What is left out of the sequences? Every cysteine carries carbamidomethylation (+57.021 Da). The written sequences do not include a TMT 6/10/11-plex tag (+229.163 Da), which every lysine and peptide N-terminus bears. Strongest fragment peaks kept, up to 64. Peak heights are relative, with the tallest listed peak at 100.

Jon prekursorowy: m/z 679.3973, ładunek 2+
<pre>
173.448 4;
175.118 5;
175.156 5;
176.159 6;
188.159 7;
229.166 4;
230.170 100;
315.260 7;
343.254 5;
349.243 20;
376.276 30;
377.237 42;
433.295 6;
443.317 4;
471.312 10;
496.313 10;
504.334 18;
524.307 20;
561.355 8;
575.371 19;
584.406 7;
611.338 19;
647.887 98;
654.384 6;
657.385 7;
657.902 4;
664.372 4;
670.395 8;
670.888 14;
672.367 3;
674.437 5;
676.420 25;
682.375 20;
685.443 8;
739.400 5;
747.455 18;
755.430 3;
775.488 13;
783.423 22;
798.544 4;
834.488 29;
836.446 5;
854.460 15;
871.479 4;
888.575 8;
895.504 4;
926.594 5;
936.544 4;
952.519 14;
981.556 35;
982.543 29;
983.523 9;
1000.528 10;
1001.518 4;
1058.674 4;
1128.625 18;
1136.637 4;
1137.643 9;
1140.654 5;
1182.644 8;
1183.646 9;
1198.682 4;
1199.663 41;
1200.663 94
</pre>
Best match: FFSATAQK (99%)
Molecular formula: C58[13C]8H102N12[15N]2O16
Theoretical neutral mass: 1356.7807 Da
Bond coverage: 7 of 7
Observed mass: 1356.780 Da
Order not shown by the fragments: none
Fragment assignments:
376.276 → y1
504.334 → y2
575.371 → y3
676.420 → y4
747.455 → y5
834.488 → y6
981.556 → y7
377.237 → b1
524.307 → b2
611.338 → b3
682.375 → b4
783.423 → b5
854.460 → b6
664.372 → b4-18
836.446 → b6-18
349.243 → a1
496.313 → a2
654.384 → a4
755.430 → a5
670.395 → precursor-18^2
670.888 → precursor-17^2
230.170 → whole tag
Further peaks fit a co-eluting peptide: AGLITIQGK (2+, m/z 679.94): y2 433.295, b3 471.312, y3 561.355, y4 674.437, b5 685.443, y5 775.488, y6 888.575, y8 1058.674

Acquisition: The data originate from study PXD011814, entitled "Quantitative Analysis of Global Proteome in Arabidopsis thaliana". organism=Arabidopsis thaliana. Conditions of this sample: material: seedling. The proteins had been digested by trypsin. Instrument: Q Exactive (fragmentation by HCD).